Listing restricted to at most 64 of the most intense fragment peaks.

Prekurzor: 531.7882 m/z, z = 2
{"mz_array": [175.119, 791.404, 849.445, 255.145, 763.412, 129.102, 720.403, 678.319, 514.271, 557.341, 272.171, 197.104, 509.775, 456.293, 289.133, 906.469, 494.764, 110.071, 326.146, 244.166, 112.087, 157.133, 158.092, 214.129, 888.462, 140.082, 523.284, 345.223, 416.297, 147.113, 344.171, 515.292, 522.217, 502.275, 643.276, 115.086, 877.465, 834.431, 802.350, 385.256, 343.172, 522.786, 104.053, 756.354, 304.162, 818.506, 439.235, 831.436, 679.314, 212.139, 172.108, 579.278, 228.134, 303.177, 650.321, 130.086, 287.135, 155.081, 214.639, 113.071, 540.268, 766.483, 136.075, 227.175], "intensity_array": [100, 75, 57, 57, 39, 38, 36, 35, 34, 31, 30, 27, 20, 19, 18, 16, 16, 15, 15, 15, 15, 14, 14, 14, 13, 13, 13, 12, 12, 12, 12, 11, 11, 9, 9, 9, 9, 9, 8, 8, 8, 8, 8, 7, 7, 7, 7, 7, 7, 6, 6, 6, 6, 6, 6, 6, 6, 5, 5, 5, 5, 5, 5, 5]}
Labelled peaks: 175.119 y1, 272.171 y2, 385.256 y3, 456.293 y4, 557.341 y5, 720.403 y6, 849.445 y7, 214.129 b2, 343.172 b3, 678.319 b6, 791.404 b7, 888.462 b8, 158.092 y1-NH3, 255.145 y2-NH3, 831.436 y7-H2O, 494.764 y8-NH3(2+), 197.104 b2-NH3, 326.146 b3-NH3, 650.321 a6, 763.412 a7, 522.786 precursor-H2O(2+), 112.087 immonium R-NH3, 136.075 immonium Y
Peptide call: GREYTALPR
Assignment confidence: high
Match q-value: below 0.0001; From protein: Uncharacterized protein (Amuc_0606, B2UPG6); Species: Akkermansia muciniphila; Residues whose order the peaks leave open: G1-R2

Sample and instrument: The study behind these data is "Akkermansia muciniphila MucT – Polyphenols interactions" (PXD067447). Organism of origin: Akkermansia muciniphila ATCC BAA-835. Experimental condition: strain: MucT (ATCC BAA-835); material: cells; medium: basal medium; treatment: vehicle control; time: 21 h. Proteins were digested with trypsin. The fragmentation method was HCD, and the measurements were made on Orbitrap Exploris 480.